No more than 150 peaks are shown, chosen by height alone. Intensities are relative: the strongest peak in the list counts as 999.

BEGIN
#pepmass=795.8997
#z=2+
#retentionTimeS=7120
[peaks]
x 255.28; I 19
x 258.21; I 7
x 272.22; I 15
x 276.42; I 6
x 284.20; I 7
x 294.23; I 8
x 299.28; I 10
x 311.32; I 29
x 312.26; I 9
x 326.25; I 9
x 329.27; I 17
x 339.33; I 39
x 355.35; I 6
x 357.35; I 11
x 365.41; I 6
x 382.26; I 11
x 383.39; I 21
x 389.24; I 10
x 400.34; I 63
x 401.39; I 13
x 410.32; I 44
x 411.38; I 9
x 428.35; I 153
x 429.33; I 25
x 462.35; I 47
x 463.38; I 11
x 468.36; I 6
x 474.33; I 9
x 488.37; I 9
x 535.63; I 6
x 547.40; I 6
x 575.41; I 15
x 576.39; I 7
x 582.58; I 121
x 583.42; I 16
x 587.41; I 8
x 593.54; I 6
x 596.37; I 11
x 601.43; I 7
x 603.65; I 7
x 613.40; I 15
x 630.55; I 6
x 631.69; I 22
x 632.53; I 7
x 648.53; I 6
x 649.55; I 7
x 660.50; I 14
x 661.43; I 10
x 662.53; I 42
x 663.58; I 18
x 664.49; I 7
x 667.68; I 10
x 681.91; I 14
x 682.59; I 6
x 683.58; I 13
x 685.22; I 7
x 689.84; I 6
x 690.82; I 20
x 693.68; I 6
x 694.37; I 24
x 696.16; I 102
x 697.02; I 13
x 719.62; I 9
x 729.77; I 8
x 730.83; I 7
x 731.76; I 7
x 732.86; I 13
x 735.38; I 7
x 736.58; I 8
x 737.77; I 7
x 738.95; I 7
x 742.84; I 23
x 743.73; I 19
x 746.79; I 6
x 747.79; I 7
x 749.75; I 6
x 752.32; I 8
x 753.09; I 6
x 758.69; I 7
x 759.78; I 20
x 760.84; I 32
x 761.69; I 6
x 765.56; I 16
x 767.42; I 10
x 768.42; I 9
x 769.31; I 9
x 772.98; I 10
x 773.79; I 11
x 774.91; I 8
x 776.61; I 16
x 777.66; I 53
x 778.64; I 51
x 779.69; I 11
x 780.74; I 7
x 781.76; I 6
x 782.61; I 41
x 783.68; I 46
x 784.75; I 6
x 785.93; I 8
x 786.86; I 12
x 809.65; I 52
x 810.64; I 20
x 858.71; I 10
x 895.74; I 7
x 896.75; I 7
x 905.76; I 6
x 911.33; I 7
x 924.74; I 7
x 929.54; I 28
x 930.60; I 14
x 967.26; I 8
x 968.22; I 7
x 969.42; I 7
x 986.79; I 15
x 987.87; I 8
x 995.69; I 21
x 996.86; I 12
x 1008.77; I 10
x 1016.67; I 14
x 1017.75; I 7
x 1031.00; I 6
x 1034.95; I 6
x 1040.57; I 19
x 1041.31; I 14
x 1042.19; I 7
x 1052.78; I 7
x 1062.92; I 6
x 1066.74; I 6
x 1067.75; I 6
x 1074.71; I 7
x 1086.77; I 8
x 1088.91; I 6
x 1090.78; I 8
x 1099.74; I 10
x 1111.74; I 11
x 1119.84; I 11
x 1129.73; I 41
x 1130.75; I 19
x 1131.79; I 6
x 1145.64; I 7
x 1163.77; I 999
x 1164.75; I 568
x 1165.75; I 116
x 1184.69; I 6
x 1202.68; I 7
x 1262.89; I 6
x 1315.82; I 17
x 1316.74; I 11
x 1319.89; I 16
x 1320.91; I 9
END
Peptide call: AEAGVPAE[+57.0215]FSIWTR [0.90]
Modifications: carbamidomethylation on E8
Calculated monoisotopic mass: 1589.7838 Da
Precursor mass error: +0.7 ppm
Share of listed intensity explained: 63%
Backbone bonds with an ion: 7 of 13
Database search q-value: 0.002
Order not fixed by the main ion series: A3-V5, P6-A7, S10-I11, W12-R14
Matched peaks: 462.35 = y3, 662.53 = y5, 809.65 = y6, 995.69 = y7, 1163.77 = y9, 582.58 = y9^2+, 696.16 = y12^2+, 760.84 = y13^2+, 428.35 = b5, 782.61 = b8, 929.54 = b9, 1129.73 = b11, 311.32 = b4-H2O, 410.32 = b5-H2O, 400.34 = a5, 411.38 = b5-H2O isotope, 429.33 = b5 isotope, 463.38 = y3 isotope, 663.58 = y5 isotope, 810.64 = y6 isotope, 930.60 = b9 isotope, 996.86 = y7 isotope, 1130.75 = b11 isotope, 1164.75 = y9 isotope

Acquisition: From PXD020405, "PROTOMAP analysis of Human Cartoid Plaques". Source species: Homo sapiens. Experimental condition: material: carotid atherosclerotic plaque tissue; clinical group: carotid atherosclerosis; method: SDS-PAGE in-gel tryptic digest, label-free LC-MS/MS; fraction: gel band 1. Proteins were digested with trypsin. Fragmentation technique: CID. MS2 resolution: low (0.5 m/z tolerance).